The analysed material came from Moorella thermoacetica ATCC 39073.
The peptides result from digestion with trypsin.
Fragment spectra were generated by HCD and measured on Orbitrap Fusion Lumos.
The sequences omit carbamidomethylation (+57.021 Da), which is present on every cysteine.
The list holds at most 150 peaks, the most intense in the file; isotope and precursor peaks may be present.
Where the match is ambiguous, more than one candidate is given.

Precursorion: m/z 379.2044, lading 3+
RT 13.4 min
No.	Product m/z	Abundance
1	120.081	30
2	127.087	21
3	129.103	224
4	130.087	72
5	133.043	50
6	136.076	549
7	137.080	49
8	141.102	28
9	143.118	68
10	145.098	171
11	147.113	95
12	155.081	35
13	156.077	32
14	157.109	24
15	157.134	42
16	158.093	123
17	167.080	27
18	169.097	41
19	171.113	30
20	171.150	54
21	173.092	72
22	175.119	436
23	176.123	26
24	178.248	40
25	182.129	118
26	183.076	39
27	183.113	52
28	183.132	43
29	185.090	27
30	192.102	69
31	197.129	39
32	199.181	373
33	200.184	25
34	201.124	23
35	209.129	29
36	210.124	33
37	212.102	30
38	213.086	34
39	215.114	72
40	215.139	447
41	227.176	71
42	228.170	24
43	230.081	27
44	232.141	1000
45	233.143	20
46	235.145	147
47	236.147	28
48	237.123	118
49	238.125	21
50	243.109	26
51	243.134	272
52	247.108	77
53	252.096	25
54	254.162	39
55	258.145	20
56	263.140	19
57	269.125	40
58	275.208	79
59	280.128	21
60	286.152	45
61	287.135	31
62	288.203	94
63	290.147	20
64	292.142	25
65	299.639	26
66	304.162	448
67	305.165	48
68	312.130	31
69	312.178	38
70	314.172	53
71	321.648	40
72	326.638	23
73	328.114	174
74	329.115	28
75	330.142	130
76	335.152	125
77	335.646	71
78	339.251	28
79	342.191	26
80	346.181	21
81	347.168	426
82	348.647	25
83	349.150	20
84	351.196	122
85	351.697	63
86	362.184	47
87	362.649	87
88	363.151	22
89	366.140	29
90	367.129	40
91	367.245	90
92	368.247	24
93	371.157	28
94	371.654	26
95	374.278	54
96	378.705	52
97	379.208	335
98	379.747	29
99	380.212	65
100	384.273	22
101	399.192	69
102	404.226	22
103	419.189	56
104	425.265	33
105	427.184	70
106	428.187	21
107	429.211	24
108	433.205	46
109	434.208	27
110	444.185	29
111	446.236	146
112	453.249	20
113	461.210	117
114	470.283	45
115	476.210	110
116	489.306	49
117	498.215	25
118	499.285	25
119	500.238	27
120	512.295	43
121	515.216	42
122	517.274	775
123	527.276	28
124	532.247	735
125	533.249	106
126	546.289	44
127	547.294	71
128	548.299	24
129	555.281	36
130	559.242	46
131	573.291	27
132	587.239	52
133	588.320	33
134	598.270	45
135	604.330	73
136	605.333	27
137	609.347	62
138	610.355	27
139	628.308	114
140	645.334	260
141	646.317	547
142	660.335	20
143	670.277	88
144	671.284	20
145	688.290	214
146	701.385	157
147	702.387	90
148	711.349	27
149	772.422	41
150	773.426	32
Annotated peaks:
mz,ion
147.113,y1 +K
275.208,y2 +K
374.278,y3 +V
489.306,y4 +D
604.330,y5 +D
701.385,y6 +P
351.196,y6 2+
772.422,y7 +A
258.145,y7 3+
263.140,b2 +VY
129.103,y1-H2O
130.087,y1-NH3
342.191,y6-H2O 2+
346.181,b3-H2O
235.145,a2
379.208,p 3+
136.076,immonium Y
137.080,immonium Y isotope
236.147,a2 isotope
351.697,y6 2+ isotope
605.333,y5 isotope
702.387,y6 isotope
773.426,y7 isotope
Top candidate: VYTAPDDVKK
Chance of being right: 90%
Precursor error: -0.6 ppm | Matched intensity: 17% | Bond coverage: 8 of 9 | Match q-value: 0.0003
Probable second peptide in the scan: RPICPSLHR, charge 3, m/z 379.21; its peaks: y1 175.119, b2 254.162, y2 312.178, b3 367.245, y3 425.265, y4 512.295, b4 527.276, y5 609.347